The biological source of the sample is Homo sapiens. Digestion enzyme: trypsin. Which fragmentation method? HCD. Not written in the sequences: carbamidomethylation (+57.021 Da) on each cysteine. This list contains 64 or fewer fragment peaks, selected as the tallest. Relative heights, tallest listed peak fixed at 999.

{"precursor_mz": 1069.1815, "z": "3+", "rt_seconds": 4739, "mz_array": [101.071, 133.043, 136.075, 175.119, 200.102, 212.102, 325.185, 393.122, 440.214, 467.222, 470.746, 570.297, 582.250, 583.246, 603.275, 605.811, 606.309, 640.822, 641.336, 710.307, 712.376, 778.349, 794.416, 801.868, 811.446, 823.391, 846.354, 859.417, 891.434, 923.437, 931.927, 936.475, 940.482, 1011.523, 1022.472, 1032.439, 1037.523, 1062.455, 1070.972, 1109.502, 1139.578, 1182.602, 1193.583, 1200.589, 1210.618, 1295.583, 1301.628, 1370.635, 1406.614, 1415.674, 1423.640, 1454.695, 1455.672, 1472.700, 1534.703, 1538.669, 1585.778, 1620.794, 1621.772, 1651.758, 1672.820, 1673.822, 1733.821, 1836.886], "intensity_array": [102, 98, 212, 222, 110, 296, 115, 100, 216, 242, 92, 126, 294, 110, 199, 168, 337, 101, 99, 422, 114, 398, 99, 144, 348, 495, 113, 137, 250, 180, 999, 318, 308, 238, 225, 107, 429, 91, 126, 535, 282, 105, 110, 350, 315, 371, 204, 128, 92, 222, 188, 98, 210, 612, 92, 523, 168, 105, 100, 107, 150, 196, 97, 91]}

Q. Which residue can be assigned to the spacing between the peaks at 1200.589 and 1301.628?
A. gap=101.039; residue=threonine (T); residue mass=101.048

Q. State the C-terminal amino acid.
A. Arginine (R)

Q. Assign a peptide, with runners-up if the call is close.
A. QLRDQAVEAQACYSLGNTYTLLQDYER [0.99]

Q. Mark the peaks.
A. 101.071 -> a1; 133.043 -> immonium C(cam); 136.075 -> immonium Y; 175.119 -> y1; 200.102 -> int. QA; 467.222 -> y3; 470.746 -> b8^2+; 570.297 -> b10^2+; 582.250 -> y4; 605.811 -> b11^2+; 641.336 -> b5; 710.307 -> y5; 712.376 -> b6; 794.416 -> b7-NH3; 801.868 -> b14-H2O^2+; 811.446 -> b7; 823.391 -> y6; 936.475 -> y7; 940.482 -> b8; 1011.523 -> b9; 1037.523 -> y8; 1139.578 -> b10; 1193.583 -> b11-NH3; 1200.589 -> y9; 1210.618 -> b11; 1301.628 -> y10; 1370.635 -> b12; 1415.674 -> y11; 1454.695 -> y12-H2O; 1455.672 -> y12-NH3; 1472.700 -> y12; 1585.778 -> y13; 1672.820 -> y14; 1673.822 -> y14 M+1; 1733.821 -> b15

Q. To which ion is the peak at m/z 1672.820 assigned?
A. m/z 1672.820 corresponds to y14, i.e. the last 14 residues (SLGNTYTLLQDYER), charge 1+.

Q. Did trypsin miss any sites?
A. Uncut after R3; total 1.